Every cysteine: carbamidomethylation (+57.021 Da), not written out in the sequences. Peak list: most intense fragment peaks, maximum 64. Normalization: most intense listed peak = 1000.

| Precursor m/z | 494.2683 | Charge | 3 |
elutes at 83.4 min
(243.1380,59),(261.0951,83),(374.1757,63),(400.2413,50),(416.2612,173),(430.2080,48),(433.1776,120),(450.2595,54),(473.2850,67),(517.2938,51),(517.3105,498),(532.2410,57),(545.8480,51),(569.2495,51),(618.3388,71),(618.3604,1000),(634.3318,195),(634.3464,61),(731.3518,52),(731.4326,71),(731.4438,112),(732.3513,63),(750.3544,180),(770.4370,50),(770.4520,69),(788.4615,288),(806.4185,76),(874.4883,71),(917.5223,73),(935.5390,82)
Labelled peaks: 374.1757 internal-MEI; 416.2612 y3; 433.1776 b4; 517.3105 y4; 618.3604 y5; 731.4438 y6; 732.3513 b7-H2O; 750.3544 b7; 770.4520 y7-H2O; 788.4615 y7; 917.5223 y8-H2O; 935.5390 y8
ID: ATMEIFGLTTQLR 99%
PTMs: none | Molecular formula: C65H109N17O20S | Error: +5.1 ppm | Explained intensity: 69% | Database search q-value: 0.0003 | Stretches of unproven order: A1-E4, Q11-R13

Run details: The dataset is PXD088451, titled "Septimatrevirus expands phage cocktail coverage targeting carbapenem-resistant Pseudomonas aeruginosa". Protein digestion was performed with trypsin. MS/MS acquired on timsTOF HT.